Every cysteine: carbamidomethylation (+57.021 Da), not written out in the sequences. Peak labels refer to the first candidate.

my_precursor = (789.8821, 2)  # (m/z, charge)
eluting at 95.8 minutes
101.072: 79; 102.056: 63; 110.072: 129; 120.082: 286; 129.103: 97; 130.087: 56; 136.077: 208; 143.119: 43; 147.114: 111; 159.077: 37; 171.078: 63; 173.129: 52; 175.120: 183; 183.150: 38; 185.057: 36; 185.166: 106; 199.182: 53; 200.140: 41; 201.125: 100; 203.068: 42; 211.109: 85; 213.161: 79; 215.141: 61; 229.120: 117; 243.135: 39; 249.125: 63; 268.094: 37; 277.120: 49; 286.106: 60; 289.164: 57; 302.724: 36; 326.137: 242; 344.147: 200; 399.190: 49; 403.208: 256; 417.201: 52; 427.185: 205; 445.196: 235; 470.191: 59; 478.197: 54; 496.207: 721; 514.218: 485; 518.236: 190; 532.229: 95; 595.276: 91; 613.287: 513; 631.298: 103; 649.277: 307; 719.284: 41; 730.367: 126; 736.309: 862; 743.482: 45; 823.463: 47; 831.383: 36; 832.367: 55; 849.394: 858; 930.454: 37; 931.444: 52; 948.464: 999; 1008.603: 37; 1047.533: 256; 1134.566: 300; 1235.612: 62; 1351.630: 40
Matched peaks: 175.120 -> y1, 289.164 -> y2, 403.208 -> y3, 518.236 -> y4, 649.277 -> y5, 736.309 -> y6, 849.394 -> y7, 948.464 -> y8, 1047.533 -> y9, 1134.566 -> y10, 1235.612 -> y11, 229.120 -> b2, 344.147 -> b3, 445.196 -> b4, 532.229 -> b5, 631.298 -> b6, 730.367 -> b7, 719.284 -> y6-NH3, 831.383 -> y7-H2O, 832.367 -> y7-NH3, 930.454 -> y8-H2O, 931.444 -> y8-NH3, 211.109 -> b2-H2O, 326.137 -> b3-H2O, 427.185 -> b4-H2O, 514.218 -> b5-H2O, 613.287 -> b6-H2O, 201.125 -> a2, 417.201 -> a4, 185.057 -> int. SD-H2O, 185.166 -> int. VL-CO, 203.068 -> int. SD, 213.161 -> int. VL
Putative peptide: [+42.0106]-VSDTSVVLSMDNNR [99%]
Precursor mass error: +8.9 ppm | Intensity explained: 72% | Precursor neutral mass: 1577.750 Da

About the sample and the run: The sample is from Homo sapiens. Sample conditions: material: saliva; clinical group: healthy; fraction: 3. Ion dissociation was performed by HCD.